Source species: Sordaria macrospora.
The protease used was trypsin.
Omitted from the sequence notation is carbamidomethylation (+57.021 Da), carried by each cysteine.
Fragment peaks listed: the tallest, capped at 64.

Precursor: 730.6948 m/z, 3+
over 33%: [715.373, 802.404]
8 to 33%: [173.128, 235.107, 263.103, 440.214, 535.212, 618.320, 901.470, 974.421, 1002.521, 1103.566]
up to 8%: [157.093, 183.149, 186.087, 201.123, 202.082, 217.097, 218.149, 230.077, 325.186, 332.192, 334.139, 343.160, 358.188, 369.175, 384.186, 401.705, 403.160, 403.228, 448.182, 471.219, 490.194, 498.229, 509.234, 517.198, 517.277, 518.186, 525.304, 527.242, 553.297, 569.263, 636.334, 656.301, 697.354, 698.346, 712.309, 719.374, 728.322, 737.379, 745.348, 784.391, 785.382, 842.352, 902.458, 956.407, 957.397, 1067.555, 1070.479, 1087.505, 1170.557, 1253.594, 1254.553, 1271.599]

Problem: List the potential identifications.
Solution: FDANSPINDLTTVSPTNANAK
How sure: high
Other candidates: none

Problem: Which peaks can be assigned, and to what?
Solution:
y2+: 218.149
y3+: 332.192
y4+: 403.228
y5+: 517.277
y6+: 618.320
y7+: 715.373
y7++: 358.188
y8+: 802.404
y8++: 401.705
y9+: 901.470
y10+: 1002.521
y11+: 1103.566
b2+: 263.103
b3+: 334.139
b4+: 448.182
b5+: 535.212
b7+: 745.348
b9+: 974.421
b10+: 1087.505
y2-NH3+: 201.123
y7-H2O+: 697.354
y7-NH3+: 698.346
y8-H2O+: 784.391
y8-NH3+: 785.382
b5-H2O+: 517.198
b5-NH3+: 518.186
b7-NH3+: 728.322
b9-H2O+: 956.407
b9-NH3+: 957.397
b10-NH3+: 1070.479
b12-H2O+: 1271.599
a2+: 235.107
internal-AN: 186.087
internal-NS: 202.082
internal-ND: 230.077
internal-PIN: 325.186
internal-IND: 343.160
internal-PTNA: 384.186
internal-PIND: 440.214
internal-PTNAN: 498.229
internal-PINDL: 553.297
internal-PTNANA: 569.263

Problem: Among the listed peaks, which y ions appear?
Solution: y2, y3, y4, y5, y6, y7, y8, y9, y10 and y11.

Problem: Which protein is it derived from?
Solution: Uncharacterized protein (SMACR_08998, A0A8S9A0Z3), residues 108 to 128.

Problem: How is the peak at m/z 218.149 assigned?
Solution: The identity of the m/z 218.149 peak is y2+: the last 2 residues (AK), charge 1+.

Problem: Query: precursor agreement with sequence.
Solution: Theoretical m/z = 730.6940, thus error = +1.2 ppm.